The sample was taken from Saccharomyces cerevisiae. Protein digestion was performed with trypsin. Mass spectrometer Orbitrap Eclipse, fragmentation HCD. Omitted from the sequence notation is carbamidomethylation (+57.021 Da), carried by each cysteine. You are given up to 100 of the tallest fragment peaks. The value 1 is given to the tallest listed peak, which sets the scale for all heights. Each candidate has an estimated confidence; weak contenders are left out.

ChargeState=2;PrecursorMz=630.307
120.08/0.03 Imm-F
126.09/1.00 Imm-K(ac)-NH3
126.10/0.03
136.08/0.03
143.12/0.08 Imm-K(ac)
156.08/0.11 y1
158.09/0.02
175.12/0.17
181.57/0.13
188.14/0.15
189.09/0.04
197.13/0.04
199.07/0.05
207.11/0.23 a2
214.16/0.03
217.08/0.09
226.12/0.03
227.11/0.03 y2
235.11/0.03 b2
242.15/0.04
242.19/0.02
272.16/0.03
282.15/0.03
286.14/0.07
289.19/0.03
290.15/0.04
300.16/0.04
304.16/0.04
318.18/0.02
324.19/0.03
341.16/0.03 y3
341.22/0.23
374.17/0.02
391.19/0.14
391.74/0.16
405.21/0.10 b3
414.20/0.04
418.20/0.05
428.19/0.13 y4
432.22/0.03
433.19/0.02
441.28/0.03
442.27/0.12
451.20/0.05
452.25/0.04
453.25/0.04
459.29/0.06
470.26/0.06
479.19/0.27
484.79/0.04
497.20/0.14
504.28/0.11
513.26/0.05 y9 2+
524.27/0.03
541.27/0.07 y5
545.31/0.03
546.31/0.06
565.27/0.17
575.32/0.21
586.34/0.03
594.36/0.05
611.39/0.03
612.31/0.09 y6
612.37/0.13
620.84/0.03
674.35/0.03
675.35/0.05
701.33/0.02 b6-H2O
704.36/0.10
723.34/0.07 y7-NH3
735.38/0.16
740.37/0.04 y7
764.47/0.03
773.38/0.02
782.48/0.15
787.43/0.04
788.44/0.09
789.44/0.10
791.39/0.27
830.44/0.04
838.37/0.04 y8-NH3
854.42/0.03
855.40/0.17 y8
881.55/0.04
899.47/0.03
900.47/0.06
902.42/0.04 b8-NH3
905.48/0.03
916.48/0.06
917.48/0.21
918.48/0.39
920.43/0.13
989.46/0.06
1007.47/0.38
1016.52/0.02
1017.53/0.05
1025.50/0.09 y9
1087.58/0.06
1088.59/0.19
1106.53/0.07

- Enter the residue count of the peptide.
  Residue count: 11.

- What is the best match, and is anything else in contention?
  1. SFK(ac)DQALSNAH (99%)

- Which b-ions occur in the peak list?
  b2 and b3.